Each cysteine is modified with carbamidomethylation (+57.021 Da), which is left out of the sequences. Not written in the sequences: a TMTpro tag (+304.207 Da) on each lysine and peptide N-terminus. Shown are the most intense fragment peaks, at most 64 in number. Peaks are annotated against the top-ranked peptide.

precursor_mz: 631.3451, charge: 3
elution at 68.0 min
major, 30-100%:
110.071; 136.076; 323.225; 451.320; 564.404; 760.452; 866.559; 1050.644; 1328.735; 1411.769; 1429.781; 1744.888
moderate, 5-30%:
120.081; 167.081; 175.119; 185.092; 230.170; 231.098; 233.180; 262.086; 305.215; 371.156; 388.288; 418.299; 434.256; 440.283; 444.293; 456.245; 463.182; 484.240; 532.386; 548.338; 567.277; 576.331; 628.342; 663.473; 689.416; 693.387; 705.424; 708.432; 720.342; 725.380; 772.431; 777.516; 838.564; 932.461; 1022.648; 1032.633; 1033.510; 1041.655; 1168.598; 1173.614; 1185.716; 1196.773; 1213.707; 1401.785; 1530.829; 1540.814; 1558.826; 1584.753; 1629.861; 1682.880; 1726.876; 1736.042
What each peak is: 760.452 -> b5, 576.331 -> b3, 689.416 -> b4, 305.215 -> whole tag, 1033.510 -> y9, 175.119 -> y1, 932.461 -> y8, 772.431 -> y7, 548.338 -> a3, 444.293 -> y4
Proposed peptide: DGVLAVTCAQEGVIR
Conf.: 0.90
Alternatives: -
PTMs: only the fixed ones
Error: -1.2 ppm
Explained intensity: 16%
Backbone bonds with an ion: 8 of 14
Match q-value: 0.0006
From protein: Acyl-coenzyme A thioesterase 8 (Acot8, Q8VHK0)
Position in protein: 296-310
Taxon: Rattus norvegicus
Order taken from the database: D1-V3, A9-E11, G12-I14

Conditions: The specimen is from Rattus norvegicus. Experimental condition: material: hippocampus; time: young adult (8 weeks old at start); tmt mix: ethanol gavage and water gavage rats; fraction: 22. The sample was digested using trypsin. Spectra were acquired on Q Exactive HF.